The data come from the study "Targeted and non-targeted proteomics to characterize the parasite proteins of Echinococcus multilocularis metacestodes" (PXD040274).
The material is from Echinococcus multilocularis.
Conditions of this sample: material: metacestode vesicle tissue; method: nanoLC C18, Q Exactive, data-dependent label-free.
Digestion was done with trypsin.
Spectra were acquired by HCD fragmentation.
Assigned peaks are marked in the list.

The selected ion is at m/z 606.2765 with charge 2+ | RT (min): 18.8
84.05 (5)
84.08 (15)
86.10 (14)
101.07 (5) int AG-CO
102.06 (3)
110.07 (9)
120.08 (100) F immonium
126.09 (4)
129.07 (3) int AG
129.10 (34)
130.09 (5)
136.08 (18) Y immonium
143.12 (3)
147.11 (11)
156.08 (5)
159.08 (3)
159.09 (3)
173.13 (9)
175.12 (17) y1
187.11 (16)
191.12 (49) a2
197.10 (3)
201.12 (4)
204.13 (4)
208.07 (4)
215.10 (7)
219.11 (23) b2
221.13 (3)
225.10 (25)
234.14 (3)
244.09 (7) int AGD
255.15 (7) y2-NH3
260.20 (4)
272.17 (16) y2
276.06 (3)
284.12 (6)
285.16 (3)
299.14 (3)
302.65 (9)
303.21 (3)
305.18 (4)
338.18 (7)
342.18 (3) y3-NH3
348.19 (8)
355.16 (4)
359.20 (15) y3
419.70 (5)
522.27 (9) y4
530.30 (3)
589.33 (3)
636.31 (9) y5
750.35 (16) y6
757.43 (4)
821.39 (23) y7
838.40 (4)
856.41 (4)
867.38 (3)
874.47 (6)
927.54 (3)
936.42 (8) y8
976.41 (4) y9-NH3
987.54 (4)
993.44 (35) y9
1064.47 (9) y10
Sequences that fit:
#1 FAGDANNYSPR [secure, 99%]
PTMs: none | Elemental formula: C52H74N16O18 | Monoisotopic mass: 1210.5367 Da | Cleavages seen: 10 of 10 | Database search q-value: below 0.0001 | Source protein: Holocytochrome c-type synthase (EmuJ_000965700, A0A068YF64) | Taxon: Echinococcus multilocularis
Probable second peptide in the scan: SHLGLDGQVTGK, charge 2, m/z 606.32; its peaks: y1 147.11, y2 204.13, b2 225.10, y3 305.18, b3 338.18, y6 589.33, y9 874.47